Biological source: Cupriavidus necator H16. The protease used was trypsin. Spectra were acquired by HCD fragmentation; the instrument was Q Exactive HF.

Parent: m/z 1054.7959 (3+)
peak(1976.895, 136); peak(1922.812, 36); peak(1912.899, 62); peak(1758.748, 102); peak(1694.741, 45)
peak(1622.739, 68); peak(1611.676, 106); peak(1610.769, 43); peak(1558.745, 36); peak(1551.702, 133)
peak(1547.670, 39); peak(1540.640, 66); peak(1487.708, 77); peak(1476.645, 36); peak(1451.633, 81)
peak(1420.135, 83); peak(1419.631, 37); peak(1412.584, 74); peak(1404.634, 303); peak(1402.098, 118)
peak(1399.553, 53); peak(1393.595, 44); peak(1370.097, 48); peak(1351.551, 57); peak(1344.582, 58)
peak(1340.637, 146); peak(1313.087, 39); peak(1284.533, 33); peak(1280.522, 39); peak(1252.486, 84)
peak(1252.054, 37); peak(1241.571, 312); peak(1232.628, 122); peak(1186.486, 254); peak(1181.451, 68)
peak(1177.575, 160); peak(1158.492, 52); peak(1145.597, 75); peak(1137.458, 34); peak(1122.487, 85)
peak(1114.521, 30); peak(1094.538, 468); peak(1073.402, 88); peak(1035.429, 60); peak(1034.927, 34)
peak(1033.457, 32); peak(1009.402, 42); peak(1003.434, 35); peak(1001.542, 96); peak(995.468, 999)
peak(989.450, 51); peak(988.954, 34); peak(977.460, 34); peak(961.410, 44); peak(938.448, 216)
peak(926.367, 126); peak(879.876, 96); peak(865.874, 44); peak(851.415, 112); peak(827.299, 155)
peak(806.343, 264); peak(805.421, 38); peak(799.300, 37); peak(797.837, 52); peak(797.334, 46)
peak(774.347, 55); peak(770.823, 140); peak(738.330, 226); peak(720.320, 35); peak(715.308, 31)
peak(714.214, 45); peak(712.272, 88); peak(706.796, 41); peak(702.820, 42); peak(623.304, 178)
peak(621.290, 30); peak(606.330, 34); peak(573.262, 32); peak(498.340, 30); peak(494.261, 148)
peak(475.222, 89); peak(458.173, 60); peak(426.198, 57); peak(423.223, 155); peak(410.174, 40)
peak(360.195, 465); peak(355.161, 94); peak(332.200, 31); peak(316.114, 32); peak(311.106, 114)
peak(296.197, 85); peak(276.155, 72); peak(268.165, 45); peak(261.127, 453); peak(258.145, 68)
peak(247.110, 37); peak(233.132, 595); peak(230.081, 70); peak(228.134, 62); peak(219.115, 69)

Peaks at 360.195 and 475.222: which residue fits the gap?
The gap amounts to 115.027; the matching residue is aspartate (D) at residue mass 115.027.

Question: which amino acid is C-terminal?
It is lysine (K).

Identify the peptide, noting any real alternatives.
1. M[Oxidation]LVDGEC[Carbamidomethyl]DHLPEQAFYM[Oxidation]VGSIDEAFEK (0.99)

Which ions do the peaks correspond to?
y2 = 276.16 | y3 = 423.22 | y4 = 494.26 | y5 = 623.30 | y6 = 738.33 | y7 = 851.42 | y8 = 938.45 | y9 = 995.47 | y10 = 1094.54 | y11 = 1241.57 | y11²⁺ = 621.29 | y12 = 1404.63 | y12²⁺ = 702.82 | y13 = 1551.70 | y14 = 1622.74 | y17 = 1976.90 | y17²⁺ = 988.95 | y23²⁺ = 1344.58 | y24²⁺ = 1402.10 | y25²⁺ = 1451.63 | b2 = 261.13 | b3 = 360.20 | b4 = 475.22 | b9 = 1073.40 | b10 = 1186.49 | b12 = 1412.58 | b12²⁺ = 706.80 | b13 = 1540.64 | b13²⁺ = 770.82 | b14 = 1611.68 | b14²⁺ = 806.34 | b15 = 1758.75 | b15²⁺ = 879.88 | b16²⁺ = 961.41 | b17²⁺ = 1034.93 | y2-H2O = 258.15 | y6-H2O = 720.32 | y9-H2O = 977.46 | y11-CH4SO = 1177.58 | y12-CH4SO = 1340.64 | y13-CH4SO = 1487.71 | y14-CH4SO = 1558.75 | y17-CH4SO = 1912.90 | y24-CH4SO²⁺ = 1370.10 | y24-NH3²⁺ = 1393.60 | y25-CH4SO²⁺ = 1419.63 | b3-CH4SO = 296.20 | b9-CH4SO = 1009.40 | b10-CH4SO = 1122.49 | b13-CH4SO = 1476.65 | b14-CH4SO = 1547.67 | b14-H2O²⁺ = 797.33 | b15-CH4SO = 1694.74 | a2 = 233.13 | a3 = 332.20 | a10 = 1158.49 | prec-CH4SO³⁺ = 1033.46 | internal-M[Oxidation]V-CO = 219.12 | internal-M[Oxidation]V = 247.11 | internal-YM[Oxidation] = 311.11 | internal-DEA = 316.11 | internal-PEQ = 355.16 | internal-YM[Oxidation]V = 410.17 | internal-PEQA = 426.20 | internal-FYM[Oxidation] = 458.17 | b14-H2O²⁺+i = 797.84 | y17²⁺+i = 989.45 | b17²⁺+i = 1035.43 | y25-CH4SO²⁺+i = 1420.14

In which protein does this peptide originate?
ATP synthase subunit beta (atpD, Q0K5M7), residues 436 to 462.

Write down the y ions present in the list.
y2, y3, y4, y5, y6, y7, y8, y9, y10, y11, y12, y13, y14, y17, y23, y24 and y25.